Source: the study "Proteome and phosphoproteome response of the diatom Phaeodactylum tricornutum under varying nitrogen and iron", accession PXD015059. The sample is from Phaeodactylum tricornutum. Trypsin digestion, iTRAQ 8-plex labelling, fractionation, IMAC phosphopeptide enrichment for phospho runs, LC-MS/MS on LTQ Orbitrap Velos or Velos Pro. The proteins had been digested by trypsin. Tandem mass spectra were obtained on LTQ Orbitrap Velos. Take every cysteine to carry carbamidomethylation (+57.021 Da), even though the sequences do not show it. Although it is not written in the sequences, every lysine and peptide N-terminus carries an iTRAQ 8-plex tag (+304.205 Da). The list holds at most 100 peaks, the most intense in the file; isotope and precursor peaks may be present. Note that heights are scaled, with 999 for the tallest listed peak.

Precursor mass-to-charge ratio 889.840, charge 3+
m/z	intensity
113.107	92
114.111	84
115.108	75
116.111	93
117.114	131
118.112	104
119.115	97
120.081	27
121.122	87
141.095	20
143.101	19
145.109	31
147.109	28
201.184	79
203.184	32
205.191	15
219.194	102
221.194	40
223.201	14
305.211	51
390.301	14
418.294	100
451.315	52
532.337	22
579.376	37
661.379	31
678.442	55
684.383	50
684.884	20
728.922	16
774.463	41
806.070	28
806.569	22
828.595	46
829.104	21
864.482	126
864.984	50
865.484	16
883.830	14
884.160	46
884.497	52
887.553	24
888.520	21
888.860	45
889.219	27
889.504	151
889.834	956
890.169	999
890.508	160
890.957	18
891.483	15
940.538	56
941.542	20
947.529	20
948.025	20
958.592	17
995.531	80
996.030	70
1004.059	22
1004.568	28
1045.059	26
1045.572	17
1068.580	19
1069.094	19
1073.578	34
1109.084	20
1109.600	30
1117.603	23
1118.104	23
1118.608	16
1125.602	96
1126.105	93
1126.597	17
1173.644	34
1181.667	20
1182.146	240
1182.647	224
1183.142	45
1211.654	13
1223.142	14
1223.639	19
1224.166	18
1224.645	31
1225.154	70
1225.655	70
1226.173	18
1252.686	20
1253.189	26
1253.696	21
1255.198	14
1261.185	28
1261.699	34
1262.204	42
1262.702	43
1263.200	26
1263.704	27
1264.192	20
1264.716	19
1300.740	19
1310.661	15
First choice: INELLANIDRVGDFDVGAK
Chance of being right: 99%
Modified residues: only the fixed ones; Formula: C104[13C]14H195N31[15N]2O36; Monoisotopic mass: 2666.4853 Da; Matched intensity: 68%; Cleavages seen: 13 of 18; Source protein: Exocyst complex component Sec10-like alpha-helical bundle domain-containing protein (PHATRDRAFT_48959, B7G909); Protein's organism: Phaeodactylum tricornutum; Stretches of unproven order: N7-D9, V11-D13, F14-D15
Peak assignments: 451.315 is y1 | 579.376 is y3 | 678.442 is y4 | 940.538 is y6 | 1211.654 is y9 | 684.383 is y10^2 | 947.529 is y15^2 | 1004.059 is y16^2 | 1068.580 is y17^2 | 1125.602 is y18^2 | 418.294 is b1 | 532.337 is b2 | 661.379 is b3 | 774.463 is b4 | 887.553 is b5 | 958.592 is b6 | 1300.740 is b9 | 728.922 is b10^2 | 864.482 is b13^2 | 995.531 is b15^2 | 1045.059 is b16^2 | 1073.578 is b17^2 | 1109.084 is b18^2 | 390.301 is a1 | 883.830 is prec-H2O^3 | 884.160 is prec-NH3^3 | 889.834 is prec^3 | 305.211 is cleaved tag | 113.107 is tag reporter | 114.111 is tag reporter | 115.108 is tag reporter | 116.111 is tag reporter | 117.114 is tag reporter | 118.112 is tag reporter | 119.115 is tag reporter | 121.122 is tag reporter | 684.884 is y10^2 isotope | 864.984 is b13^2 isotope | 865.484 is b13^2 2nd isotope | 884.497 is prec-NH3^3 isotope | 890.169 is prec^3 isotope | 890.508 is prec^3 2nd isotope | 941.542 is y6 isotope | 948.025 is y15^2 isotope | 996.030 is b15^2 isotope | 1004.568 is y16^2 isotope | 1126.105 is y18^2 isotope | 1126.597 is y18^2 2nd isotope